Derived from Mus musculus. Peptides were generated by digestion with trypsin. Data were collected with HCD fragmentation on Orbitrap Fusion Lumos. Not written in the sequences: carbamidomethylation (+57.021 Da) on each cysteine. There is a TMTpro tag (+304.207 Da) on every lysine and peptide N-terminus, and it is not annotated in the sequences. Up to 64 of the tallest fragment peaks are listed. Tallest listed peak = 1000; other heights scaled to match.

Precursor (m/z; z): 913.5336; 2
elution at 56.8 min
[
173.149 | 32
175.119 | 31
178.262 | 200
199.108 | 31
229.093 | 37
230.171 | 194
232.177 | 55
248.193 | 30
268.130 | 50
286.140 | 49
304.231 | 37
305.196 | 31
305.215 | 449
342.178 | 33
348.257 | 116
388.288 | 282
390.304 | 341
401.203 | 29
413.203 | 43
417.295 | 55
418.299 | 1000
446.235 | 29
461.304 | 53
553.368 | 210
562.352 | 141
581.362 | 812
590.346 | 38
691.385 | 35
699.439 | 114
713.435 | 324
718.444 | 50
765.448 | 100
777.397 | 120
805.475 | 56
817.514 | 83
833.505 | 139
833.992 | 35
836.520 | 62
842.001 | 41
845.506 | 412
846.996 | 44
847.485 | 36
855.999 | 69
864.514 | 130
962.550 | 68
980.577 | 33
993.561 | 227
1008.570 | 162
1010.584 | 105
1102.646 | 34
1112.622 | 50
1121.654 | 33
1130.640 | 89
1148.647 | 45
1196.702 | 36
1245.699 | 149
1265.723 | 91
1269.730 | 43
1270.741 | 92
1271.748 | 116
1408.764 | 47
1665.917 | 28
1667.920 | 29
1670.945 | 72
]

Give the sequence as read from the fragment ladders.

The neutral mass is 1825.053 Da for the 2+ precursor at m/z 913.5336.

y series read C-terminus first; origin at water plus a proton (19.018):
y ion 401.203: +382.185 = a stretch that the mass alone does not identify
y ion 833.505: +432.302 = K(+304.21)
y ion 962.550: +129.045 = E
y ion 1148.647: +186.097 = possibly W, or S + V
y ion 1245.699: +97.052 = P
y ion 1408.764: +163.065 = Y
Difference between MH+ and the last y ion: 417.30 = L/I with the terminal +304.21

b series from the N-terminal end, starting value H+ (1.007):
b1 418.299: +417.292 = L/I with the terminal +304.21
b2 581.362: +163.063 = Y
b4 765.448: +184.086 = possibly P + S
b5 864.514: +99.066 = V
b6 993.561: +129.047 = E

Given the precursor mass, the b ion at 765.448 and the y ion at 1148.647 break bonds that are 87.03 apart: S

From these steps alone: LYPSVEK[382.185 Da]. Mass does not tell L from I, so L stands for either.

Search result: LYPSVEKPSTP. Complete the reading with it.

PSTP accounts for the 382.185 gap (calc. 382.185).
The peptide's calculated mass is 1825.048 Da.

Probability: 99%
Explained peaks:
199.108  y2-H2O
286.140  y3-H2O
305.215  whole tag
390.304  a1
401.203  y4
413.203  int. PSVE
418.299  b1
553.368  a2
562.352  int. EK
581.362  b2
713.435  b7(2+)
718.444  int. KPST
765.448  b4
805.475  b9(2+)
833.505  y5
836.520  a5
845.506  int. PSVEK
846.996  b10-H2O(2+)
847.485  b10-NH3(2+)
855.999  b10(2+)
864.514  b5
962.550  y6
993.561  b6
1130.640  y8-H2O
1148.647  y8
1245.699  y9
1408.764  y10